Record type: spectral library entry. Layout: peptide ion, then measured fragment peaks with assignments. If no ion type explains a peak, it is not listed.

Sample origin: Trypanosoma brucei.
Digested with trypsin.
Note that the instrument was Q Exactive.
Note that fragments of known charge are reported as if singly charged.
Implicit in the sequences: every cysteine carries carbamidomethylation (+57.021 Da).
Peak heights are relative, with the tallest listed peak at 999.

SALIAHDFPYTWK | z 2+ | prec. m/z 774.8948
productMz: 110.072; intensity: 467; ann: H immonium
productMz: 120.081; intensity: 491; ann: F immonium
productMz: 129.103; intensity: 999; ann: y1-H2O
productMz: 130.087; intensity: 308; ann: y1-NH3
productMz: 131.082; intensity: 110; ann: a2
productMz: 136.076; intensity: 478; ann: Y immonium
productMz: 147.113; intensity: 470; ann: y1
productMz: 157.134; intensity: 61; ann: internal AL-CO
productMz: 159.077; intensity: 355; ann: b2
productMz: 159.092; intensity: 683; ann: W immonium
productMz: 185.129; intensity: 73; ann: internal AL
productMz: 199.181; intensity: 141; ann: internal LI-CO
productMz: 209.103; intensity: 80; ann: internal AH
productMz: 227.175; intensity: 77; ann: internal LI
productMz: 272.161; intensity: 942; ann: b3
productMz: 288.135; intensity: 71; ann: internal TW
productMz: 288.172; intensity: 76; ann: b6-H2O^2
productMz: 316.164; intensity: 76; ann: y2-NH3
productMz: 324.131; intensity: 81; ann: internal AHD
productMz: 333.193; intensity: 443; ann: y2
productMz: 362.171; intensity: 70; ann: internal PYT
productMz: 385.246; intensity: 155; ann: b4
productMz: 400.160; intensity: 102; ann: internal HDF
productMz: 434.243; intensity: 159; ann: y3
productMz: 471.199; intensity: 78; ann: internal AHDF
productMz: 582.779; intensity: 117; ann: y9^2
productMz: 593.343; intensity: 75; ann: b6
productMz: 694.357; intensity: 677; ann: y5
productMz: 695.856; intensity: 66; ann: y11^2
productMz: 708.366; intensity: 221; ann: b7
productMz: 841.420; intensity: 454; ann: y6
productMz: 855.437; intensity: 435; ann: b8
productMz: 956.452; intensity: 406; ann: y7
productMz: 1093.514; intensity: 934; ann: y8
productMz: 1115.543; intensity: 87; ann: b10
productMz: 1164.556; intensity: 658; ann: y9
productMz: 1198.598; intensity: 122; ann: b11-H2O
productMz: 1216.589; intensity: 94; ann: b11
productMz: 1277.625; intensity: 82; ann: y10
productMz: 1548.788; intensity: 736; ann: precursor
Confidence in the match: 99%